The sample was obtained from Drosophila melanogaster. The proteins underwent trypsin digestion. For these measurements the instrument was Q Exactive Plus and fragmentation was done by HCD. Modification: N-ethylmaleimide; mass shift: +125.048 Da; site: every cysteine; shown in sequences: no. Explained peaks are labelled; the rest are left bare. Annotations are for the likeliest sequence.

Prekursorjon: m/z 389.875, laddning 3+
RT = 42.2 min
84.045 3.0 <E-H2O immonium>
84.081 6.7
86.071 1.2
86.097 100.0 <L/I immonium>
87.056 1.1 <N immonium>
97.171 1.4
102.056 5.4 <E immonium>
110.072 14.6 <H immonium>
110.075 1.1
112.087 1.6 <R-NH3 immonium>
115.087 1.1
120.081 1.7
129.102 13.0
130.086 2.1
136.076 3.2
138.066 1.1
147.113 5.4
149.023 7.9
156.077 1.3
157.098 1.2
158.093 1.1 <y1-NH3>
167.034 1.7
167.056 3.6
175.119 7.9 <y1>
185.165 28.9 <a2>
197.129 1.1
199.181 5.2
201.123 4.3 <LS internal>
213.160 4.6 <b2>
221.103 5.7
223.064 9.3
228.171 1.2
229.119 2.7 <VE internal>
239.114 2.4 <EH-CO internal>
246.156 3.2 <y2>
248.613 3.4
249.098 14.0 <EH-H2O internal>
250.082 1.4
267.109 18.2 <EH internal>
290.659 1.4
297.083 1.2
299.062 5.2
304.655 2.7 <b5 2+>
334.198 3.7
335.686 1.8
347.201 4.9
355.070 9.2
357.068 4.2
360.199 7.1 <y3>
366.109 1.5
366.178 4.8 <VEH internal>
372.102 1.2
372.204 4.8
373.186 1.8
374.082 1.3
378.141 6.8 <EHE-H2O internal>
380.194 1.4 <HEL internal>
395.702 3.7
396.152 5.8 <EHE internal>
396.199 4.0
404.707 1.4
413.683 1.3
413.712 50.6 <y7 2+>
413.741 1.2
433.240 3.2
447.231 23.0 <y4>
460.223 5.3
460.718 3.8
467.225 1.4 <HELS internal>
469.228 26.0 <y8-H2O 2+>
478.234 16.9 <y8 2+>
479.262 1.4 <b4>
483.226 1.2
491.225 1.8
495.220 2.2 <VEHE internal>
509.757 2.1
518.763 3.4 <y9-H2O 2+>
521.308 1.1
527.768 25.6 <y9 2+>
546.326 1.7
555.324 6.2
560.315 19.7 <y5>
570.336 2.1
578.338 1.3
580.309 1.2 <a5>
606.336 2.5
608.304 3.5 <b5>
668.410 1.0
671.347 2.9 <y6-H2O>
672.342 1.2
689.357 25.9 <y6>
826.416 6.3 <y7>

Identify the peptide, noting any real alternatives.
LVEHELSNAR (very strong, 99%)

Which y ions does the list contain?
y1, y2, y3, y4, y5, y6, y7, y8 and y9.